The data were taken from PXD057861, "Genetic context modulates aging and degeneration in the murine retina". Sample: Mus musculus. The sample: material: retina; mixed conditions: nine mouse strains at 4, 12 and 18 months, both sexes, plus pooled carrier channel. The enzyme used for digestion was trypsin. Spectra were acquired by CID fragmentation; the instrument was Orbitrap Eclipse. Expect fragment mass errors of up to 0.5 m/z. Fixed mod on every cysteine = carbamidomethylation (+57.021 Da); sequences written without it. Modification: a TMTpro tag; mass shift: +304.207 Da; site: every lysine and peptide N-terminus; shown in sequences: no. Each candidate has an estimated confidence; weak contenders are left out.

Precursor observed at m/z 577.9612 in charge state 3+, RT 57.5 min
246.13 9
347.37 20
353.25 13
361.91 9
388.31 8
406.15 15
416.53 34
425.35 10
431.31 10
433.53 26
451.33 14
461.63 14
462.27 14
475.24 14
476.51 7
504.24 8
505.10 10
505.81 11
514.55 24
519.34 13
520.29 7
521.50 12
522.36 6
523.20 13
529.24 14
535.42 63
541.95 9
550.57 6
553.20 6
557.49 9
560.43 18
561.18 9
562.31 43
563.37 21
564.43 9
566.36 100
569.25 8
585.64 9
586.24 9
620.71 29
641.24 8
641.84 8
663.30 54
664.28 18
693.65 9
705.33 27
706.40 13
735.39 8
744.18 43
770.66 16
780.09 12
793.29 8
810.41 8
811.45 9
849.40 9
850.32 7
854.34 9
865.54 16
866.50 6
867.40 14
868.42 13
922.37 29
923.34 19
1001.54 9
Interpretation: TLGECGFTSQTAR
Conf.: 0.99
Formula: C66[13C]7H119N19[15N]2O25S; Mass error: +2.0 ppm; Matched intensity: 47%; Protein: Elongin-B (Elob, P62869); Residues: 56-68; Taxon: Mus musculus
Fragment ions:
- b7(2+), 535.42
- y6, 663.30
- y5, 562.31
- b11(2+), 744.18
- b6, 922.37
- b4, 705.33
- y9(2+), 514.55
- y5 M+1, 563.37
- y3, 347.37
- b6 M+1, 923.34
- y6 M+1, 664.28
- b5, 865.54
- b1 or y7(2+), 406.15
- b6(2+), 461.63
- y8, 867.40
- y4, 475.24
- b2, 519.34
- b4 M+1, 706.40
- y2, 246.13
- b10(2+), 693.65
- y7, 810.41
- y7-NH3, 793.29
- b5 M+1, 866.50